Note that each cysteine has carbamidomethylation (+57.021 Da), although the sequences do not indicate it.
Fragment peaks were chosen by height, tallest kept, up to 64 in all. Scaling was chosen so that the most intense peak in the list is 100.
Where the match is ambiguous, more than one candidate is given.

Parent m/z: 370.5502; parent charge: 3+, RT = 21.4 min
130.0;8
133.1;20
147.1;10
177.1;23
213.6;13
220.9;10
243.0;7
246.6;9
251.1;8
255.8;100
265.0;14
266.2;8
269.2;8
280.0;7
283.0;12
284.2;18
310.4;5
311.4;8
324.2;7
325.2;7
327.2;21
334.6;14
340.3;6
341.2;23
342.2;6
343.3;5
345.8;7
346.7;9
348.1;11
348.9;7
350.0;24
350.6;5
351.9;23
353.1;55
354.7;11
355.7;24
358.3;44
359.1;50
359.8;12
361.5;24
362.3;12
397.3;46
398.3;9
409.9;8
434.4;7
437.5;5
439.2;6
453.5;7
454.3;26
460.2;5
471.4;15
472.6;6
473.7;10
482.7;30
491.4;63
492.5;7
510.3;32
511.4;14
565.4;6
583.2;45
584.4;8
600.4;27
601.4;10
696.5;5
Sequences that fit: {"KNDLEILHK": 0.99}
PTMs: none | Formula: C49H84N14O15 | Mass error: +4.2 ppm | Intensity explained: 42% | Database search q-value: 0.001 | From protein: Obg-like ATPase 1 (30M24.50, Q586U4) | Residues: 182-190 | Protein's organism: Trypanosoma brucei | Observed mass: 1108.629 Da
Peak annotations: [(147.1, "y1"), (255.8, "y4^2"), (284.2, "y2"), (340.3, "b3-18"), (341.2, "b3-17"), (358.3, "b3"), (397.3, "y3"), (398.3, "y3 M+1"), (434.4, "y7^2"), (471.4, "b4"), (472.6, "b4 M+1"), (482.7, "b8^2"), (491.4, "y8^2"), (510.3, "y4"), (511.4, "y4 M+1"), (600.4, "b5"), (601.4, "b5 M+1")]

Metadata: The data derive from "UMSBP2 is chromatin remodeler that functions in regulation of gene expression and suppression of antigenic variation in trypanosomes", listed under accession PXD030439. Sample organism: Trypanosoma brucei. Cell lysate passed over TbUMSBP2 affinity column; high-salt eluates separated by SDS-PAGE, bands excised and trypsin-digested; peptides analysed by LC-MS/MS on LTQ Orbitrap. Protein digestion was performed with trypsin. Data were collected with CID fragmentation on LTQ Orbitrap. Low-resolution MS/MS; allow 0.5 m/z on fragment masses.